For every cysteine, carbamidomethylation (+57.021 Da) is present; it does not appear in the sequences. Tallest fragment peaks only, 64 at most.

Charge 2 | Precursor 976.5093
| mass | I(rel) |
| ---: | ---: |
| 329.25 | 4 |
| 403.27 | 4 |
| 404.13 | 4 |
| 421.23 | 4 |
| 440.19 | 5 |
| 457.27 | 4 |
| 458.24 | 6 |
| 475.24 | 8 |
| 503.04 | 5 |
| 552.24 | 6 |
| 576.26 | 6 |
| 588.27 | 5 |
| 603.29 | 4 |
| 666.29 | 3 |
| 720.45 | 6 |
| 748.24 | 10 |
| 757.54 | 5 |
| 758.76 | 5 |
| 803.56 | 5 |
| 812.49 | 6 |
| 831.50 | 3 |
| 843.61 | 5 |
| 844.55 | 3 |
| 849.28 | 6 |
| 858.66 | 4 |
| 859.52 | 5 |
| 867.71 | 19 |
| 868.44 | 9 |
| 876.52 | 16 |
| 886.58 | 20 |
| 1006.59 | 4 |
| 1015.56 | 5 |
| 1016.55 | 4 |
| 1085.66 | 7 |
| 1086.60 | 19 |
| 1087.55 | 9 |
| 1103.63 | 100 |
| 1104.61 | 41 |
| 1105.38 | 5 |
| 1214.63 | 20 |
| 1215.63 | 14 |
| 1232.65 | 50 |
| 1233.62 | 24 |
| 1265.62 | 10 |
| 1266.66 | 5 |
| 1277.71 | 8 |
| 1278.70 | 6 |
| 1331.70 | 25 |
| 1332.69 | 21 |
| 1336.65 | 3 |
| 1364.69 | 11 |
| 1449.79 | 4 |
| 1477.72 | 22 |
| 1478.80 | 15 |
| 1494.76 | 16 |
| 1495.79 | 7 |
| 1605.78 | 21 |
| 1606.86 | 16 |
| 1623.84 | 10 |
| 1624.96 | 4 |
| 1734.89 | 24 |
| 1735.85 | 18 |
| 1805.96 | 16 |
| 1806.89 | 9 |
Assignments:
* 440.19 = b4-18
* 457.27 = y4-18
* 475.24 = y4
* 552.24 = y9^2+
* 588.27 = y5
* 603.29 = b5-18
* 666.29 = y11^2+
* 720.45 = b6
* 748.24 = y12^2+
* 812.49 = y13^2+
* 831.50 = b7-18
* 843.61 = y7
* 844.55 = y7 13C
* 849.28 = b7
* 876.52 = y14^2+
* 1006.59 = y8
* 1085.66 = y9-18
* 1086.60 = y9-17
* 1087.55 = y9-17 13C
* 1103.63 = y9
* 1104.61 = y9 13C
* 1214.63 = y10-18
* 1232.65 = y10
* 1233.62 = y10 13C
* 1265.62 = b10
* 1266.66 = b10 13C
* 1331.70 = y11
* 1332.69 = y11 13C
* 1336.65 = a11
* 1364.69 = b11
* 1449.79 = a12
* 1477.72 = b12
* 1478.80 = b12 13C
* 1494.76 = y12
* 1495.79 = y12 13C
* 1605.78 = b13
* 1623.84 = y13
* 1624.96 = y13 13C
* 1734.89 = b14
* 1735.85 = b14 13C
* 1805.96 = b15
* 1806.89 = b15 13C
Best match: SLQEYVEPYRVLQEAK (prob. 99%)
Explained intensity: 79% | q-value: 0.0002 | Protein: Acrosin (ACR, A0A1D5NYZ9) | Position in protein: 189-204 | Observed mass: 1951.004 Da | Residues the ladder does not order: S1-L2

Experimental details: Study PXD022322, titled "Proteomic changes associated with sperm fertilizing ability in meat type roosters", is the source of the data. The sample originates from Gallus gallus. Sample conditions: material: spermatozoa. The peptides result from digestion with trypsin. Source instrument: LTQ Orbitrap Velos. Low-resolution MS/MS; allow 0.5 m/z on fragment masses.